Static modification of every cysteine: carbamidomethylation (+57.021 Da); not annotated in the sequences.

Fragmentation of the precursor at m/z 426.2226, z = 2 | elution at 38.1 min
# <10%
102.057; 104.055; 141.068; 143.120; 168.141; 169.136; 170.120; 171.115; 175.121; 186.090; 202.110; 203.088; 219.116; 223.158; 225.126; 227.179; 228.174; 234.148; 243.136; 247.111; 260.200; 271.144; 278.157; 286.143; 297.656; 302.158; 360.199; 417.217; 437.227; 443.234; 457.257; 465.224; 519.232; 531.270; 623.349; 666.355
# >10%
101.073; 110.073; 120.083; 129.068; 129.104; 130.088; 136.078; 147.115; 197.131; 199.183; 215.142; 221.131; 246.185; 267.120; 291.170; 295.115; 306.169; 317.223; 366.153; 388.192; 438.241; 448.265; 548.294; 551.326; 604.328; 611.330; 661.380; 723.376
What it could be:
  GAGDLFGSK, near certain
Mods: none
Monoisotopic mass: 850.4185 Da
Matched intensity: 32%
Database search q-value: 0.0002
Labelled peaks: 147.115 (y1), 234.148 (y2), 291.170 (y3), 438.241 (y4), 551.326 (y5), 666.355 (y6), 723.376 (y7), 129.068 (b2), 186.090 (b3), 129.104 (y1-H2O), 130.088 (y1-NH3), 101.073 (a2), 417.217 (parent-H2O^2+), 286.143 (GDL internal), 120.083 (imm(F))

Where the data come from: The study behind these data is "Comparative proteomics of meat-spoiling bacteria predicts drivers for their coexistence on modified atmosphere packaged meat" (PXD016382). The enzyme used for digestion was trypsin. Mass spectrometer: Q Exactive HF-X. Fragmentation method: HCD.